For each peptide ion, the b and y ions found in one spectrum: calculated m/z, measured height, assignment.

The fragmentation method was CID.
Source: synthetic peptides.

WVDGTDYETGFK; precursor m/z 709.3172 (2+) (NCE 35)
(286.155 0.14) b2; (351.203 0.03) y3; (401.182 0.04) b3;
(452.250 0.07) y4; (559.251 0.02) b5; (581.293 0.06) y5;
(674.278 0.04) b6; (744.356 0.11) y6; (859.383 0.19) y7;
(960.431 0.06) y8; (966.384 0.02) b8; (1017.452 0.18) y9;
(1132.479 1.00) y10; (1231.548 0.05) y11; (1271.521 0.02) b11

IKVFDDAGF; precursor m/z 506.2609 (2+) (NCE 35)
(166.086 0.07) y1; (223.108 0.07) y2; (242.186 0.07) b2;
(341.255 0.11) b3; (359.692 0.04) b6^2; (409.172 0.07) y4;
(423.721 0.04) b8^2; (449.719 0.22) y8^2; (488.323 1.00) b4;
(524.199 0.11) y5; (603.350 0.07) b5; (671.267 0.07) y6;
(718.377 0.04) b6; (770.336 0.19) y7; (789.414 0.15) b7;
(846.436 0.22) b8; (898.430 0.07) y8

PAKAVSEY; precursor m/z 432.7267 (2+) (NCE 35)
(169.097 0.13) b2; (182.081 0.76) y1; (234.152 0.01) b5^2;
(277.668 0.02) b6^2; (297.192 0.23) b3; (311.124 0.10) y2;
(342.190 0.78) b7^2; (348.682 0.01) y6^2; (368.229 0.16) b4;
(384.200 0.02) y7^2; (398.156 0.31) y3; (467.298 0.54) b5;
(497.224 0.08) y4; (554.330 0.32) b6; (568.261 0.06) y5;
(683.372 1.00) b7; (696.356 0.44) y6; (767.393 0.34) y7

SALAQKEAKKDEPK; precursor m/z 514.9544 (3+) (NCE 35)
(159.076 0.02) b2; (244.166 0.17) y2; (244.621 0.02) y4^2;
(272.160 0.03) b3; (373.208 0.03) y3; (408.235 0.15) y7^2;
(464.267 0.02) b9^2; (472.756 0.03) y8^2; (488.235 0.02) y4;
(528.314 0.03) b10^2; (536.803 0.03) y9^2; (585.828 0.11) b11^2;
(600.833 0.07) y10^2; (616.330 0.04) y5; (636.351 0.24) y11^2;
(650.349 1.00) b12^2; (692.893 0.50) y12^2; (698.875 0.02) b13^2;
(728.394 0.09) b7; (799.431 0.02) b8

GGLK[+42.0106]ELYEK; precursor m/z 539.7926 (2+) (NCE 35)
(199.624 0.02) b4^2; (228.134 0.11) b3; (276.155 0.26) y2;
(341.176 0.03) y5^2; (398.240 0.41) b4; (426.229 0.21) y6^2;
(439.219 1.00) y3; (466.740 0.11) b8^2; (482.771 0.40) y7^2;
(511.282 0.26) y8^2; (527.282 0.18) b5; (552.303 0.29) y4;
(640.366 0.71) b6; (681.345 0.89) y5; (803.430 0.53) b7;
(851.451 0.41) y6; (932.472 0.46) b8

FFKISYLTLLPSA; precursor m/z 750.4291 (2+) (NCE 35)
(274.140 0.36) y3; (387.224 0.09) y4; (423.239 0.02) b3;
(500.308 0.02) y5; (536.323 0.03) b4; (557.321 0.02) b9^2;
(601.356 0.08) y6; (603.361 0.02) y11^2; (613.863 0.07) b10^2;
(623.355 0.06) b5; (662.389 0.05) b11^2; (676.895 0.05) y12^2;
(705.905 0.08) b12^2; (714.440 0.06) y7; (786.419 0.06) b6;
(877.503 0.04) y8; (899.503 0.17) b7; (964.535 0.02) y9;
(1000.550 0.07) b8; (1077.619 0.03) y10; (1113.634 0.17) b9;
(1205.714 0.02) y11; (1226.718 1.00) b10

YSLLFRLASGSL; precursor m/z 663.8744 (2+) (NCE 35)
(363.187 0.20) y4; (598.327 0.60) b11^2; (850.478 0.40) y8;
(964.561 1.00) b8; (1051.594 0.40) b9

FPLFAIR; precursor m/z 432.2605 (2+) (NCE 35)
(175.119 0.03) y1; (245.128 0.13) b2; (288.203 0.03) y2;
(310.200 0.05) y5^2; (359.240 1.00) y3; (505.281 0.04) b4;
(506.309 0.25) y4; (576.318 0.01) b5; (619.393 0.40) y5;
(689.402 0.01) b6; (716.445 0.09) y6

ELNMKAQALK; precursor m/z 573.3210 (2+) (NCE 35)
(243.134 0.09) b2; (260.197 0.15) y2; (329.716 0.04) y6^2;
(331.234 0.18) y3; (344.178 0.01) b6^2; (357.177 0.26) b3;
(395.236 0.10) y7^2; (443.726 0.14) b8^2; (452.258 1.00) y8^2;
(459.293 0.18) y4; (488.217 0.10) b4; (500.268 0.06) b9^2;
(508.800 0.76) y9^2; (530.330 0.81) y5; (616.312 0.03) b5;
(658.425 0.64) y6; (687.349 0.09) b6; (789.465 0.42) y7;
(815.408 0.08) b7; (886.445 0.28) b8; (903.508 0.52) y8;
(999.529 0.39) b9; (1016.592 0.01) y9

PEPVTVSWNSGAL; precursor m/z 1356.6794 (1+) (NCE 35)
(423.224 0.05) b4; (461.235 0.01) y5; (524.271 0.02) b5;
(623.340 0.12) b6; (647.315 0.06) y6; (710.372 0.06) b7;
(734.347 0.15) y7; (833.415 0.07) y8; (896.451 0.15) b8;
(934.463 0.13) y9; (1010.494 0.19) b9; (1097.526 0.19) b10;
(1130.584 1.00) y11; (1154.548 0.10) b11; (1225.585 0.53) b12;
(1259.627 0.02) y12

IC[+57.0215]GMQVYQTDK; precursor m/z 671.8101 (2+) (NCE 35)
(262.140 0.02) y2; (274.122 0.16) b2; (331.143 0.09) b3;
(363.187 0.09) y3; (462.184 0.06) b4; (491.246 0.12) y4;
(590.242 0.07) b5; (615.268 0.57) y10^2; (654.309 0.48) y5;
(689.311 0.12) b6; (753.378 0.26) y6; (852.374 0.08) b7;
(881.436 0.34) y7; (980.433 0.08) b8; (1012.477 0.09) y8;
(1069.498 1.00) y9; (1081.480 0.02) b9; (1196.507 0.04) b10;
(1229.529 0.05) y10

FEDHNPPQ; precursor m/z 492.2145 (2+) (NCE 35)
(147.076 0.07) y1; (244.129 0.47) y2; (277.118 0.13) b2;
(341.182 1.00) y3; (370.654 0.08) b6^2; (392.145 0.04) b3;
(419.180 0.37) b7^2; (455.225 0.08) y4; (529.204 0.08) b4;
(592.284 0.03) y5; (643.247 0.91) b5; (707.311 0.30) y6;
(740.300 0.45) b6; (836.353 0.03) y7; (837.353 0.17) b7